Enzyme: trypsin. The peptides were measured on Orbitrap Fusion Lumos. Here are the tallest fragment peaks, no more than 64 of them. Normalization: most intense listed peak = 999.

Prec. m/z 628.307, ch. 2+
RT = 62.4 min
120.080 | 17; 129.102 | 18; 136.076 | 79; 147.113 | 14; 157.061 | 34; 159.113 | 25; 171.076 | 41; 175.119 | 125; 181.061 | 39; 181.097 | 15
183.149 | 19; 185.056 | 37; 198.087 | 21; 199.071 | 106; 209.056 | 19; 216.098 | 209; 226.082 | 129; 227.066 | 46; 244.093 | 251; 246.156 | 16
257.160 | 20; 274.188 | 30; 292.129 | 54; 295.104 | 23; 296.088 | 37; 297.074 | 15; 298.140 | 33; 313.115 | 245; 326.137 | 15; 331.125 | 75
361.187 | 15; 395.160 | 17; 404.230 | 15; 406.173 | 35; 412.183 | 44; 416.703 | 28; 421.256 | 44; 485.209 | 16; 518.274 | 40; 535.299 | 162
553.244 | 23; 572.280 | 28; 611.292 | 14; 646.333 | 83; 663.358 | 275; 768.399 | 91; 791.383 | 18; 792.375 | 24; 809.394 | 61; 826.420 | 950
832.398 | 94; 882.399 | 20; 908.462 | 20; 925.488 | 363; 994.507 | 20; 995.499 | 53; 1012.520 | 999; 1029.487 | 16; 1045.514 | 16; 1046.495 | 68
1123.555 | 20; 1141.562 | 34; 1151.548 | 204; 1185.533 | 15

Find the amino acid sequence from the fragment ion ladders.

Since the precursor at m/z 628.307 has charge 2+, its neutral mass is 1254.599 Da.

Beginning at water plus a proton (19.018), read the y ions from the C-terminus:
y1 175.119: +156.101 = R
y2 274.188: +99.069 = V
y3 421.256: +147.068 = F
y4 535.299: +114.043 = N
y5 663.358: +128.059 = Q
y6 826.420: +163.062 = Y
y7 925.488: +99.068 = V
y8 1012.520: +87.032 = S
y9 1141.562: +129.042 = E
Remainder from the last y ion to MH+: 114.04 = N

b series, read from the N-terminus, starting from a proton (1.007):
b2 244.093: +243.086 = a gap that could be D + Q, or E + N, or G + W
b3 331.125: +87.032 = S

The matching sequence is NESVYQNFVR, which has a calculated mass of 1254.599 Da.

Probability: 0.99
Peak annotations:
120.080 Imm-F
136.076 Imm-Y
175.119 y1
216.098 a2
226.082 b2-H2O
227.066 b2-NH3
244.093 b2
257.160 y2-NH3
274.188 y2
292.129 internal YQ
313.115 b3-H2O
331.125 b3
361.187 internal NFV
404.230 y3-NH3
406.173 internal YQN
412.183 b4-H2O
421.256 y3
518.274 y4-NH3
535.299 y4
553.244 internal YQNF
646.333 y5-NH3
663.358 y5
809.394 y6-NH3
826.420 y6
908.462 y7-NH3
925.488 y7
994.507 y8-H2O
995.499 y8-NH3
1012.520 y8
1123.555 y9-H2O
1141.562 y9